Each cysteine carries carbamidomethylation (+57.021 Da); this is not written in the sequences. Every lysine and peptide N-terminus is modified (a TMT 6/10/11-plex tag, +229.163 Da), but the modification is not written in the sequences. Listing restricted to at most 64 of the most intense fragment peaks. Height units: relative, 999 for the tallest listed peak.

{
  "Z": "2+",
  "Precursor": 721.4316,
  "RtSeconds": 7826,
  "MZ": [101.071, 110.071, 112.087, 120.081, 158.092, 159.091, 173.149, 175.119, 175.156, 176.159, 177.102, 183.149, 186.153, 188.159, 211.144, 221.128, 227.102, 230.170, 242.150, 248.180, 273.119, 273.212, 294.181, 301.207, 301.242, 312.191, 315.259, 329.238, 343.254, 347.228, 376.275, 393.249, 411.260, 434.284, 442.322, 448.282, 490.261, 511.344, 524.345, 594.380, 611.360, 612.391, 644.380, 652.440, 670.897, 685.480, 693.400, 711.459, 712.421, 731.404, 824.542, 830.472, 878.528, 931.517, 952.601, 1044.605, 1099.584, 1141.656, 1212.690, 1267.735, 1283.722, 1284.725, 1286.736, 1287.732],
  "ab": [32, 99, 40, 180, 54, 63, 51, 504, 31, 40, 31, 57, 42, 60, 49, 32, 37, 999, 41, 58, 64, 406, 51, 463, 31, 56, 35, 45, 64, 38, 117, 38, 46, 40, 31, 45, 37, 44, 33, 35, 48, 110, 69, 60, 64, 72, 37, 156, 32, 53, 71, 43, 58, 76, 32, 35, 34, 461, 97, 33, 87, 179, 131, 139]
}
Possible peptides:
- APLTVLQSIDR (very high)
Explained intensity: 64%; Bonds covered: 8 of 10; Species: Mus musculus; Neutral mass: 1440.849 Da; Stretches of unproven order: S8-D10
Assignments: 101.071: immonium Q; 112.087: immonium R-NH3; 158.092: y1-NH3; 175.119: y1; 183.149: int PL-CO; 211.144: int PL; 230.170: cleaved tag; 242.150: int LQ; 273.119: y2-NH3; 273.212: a1; 294.181: int PLT-H2O; 301.207: b1; 312.191: int PLT; 411.260: int PLTV; 490.261: y4; 511.344: b3; 524.345: int PLTVL; 594.380: b4-H2O; 612.391: b4; 711.459: b5; 712.421: precursor-H2O++; 731.404: y6; 824.542: b6; 830.472: y7; 931.517: y8; 952.601: b7; 1044.605: y9; 1141.656: y10; 1267.735: b10

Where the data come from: The sample is from Mus musculus. Recorded for this sample: material: primary lung fibroblasts; tmt channels: control, hypoosmotic, hyperosmotic, low temperature, high temperature (duplicates) mixed in one run. The enzyme used for digestion was trypsin. Precursors were fragmented using HCD; instrument: Q Exactive.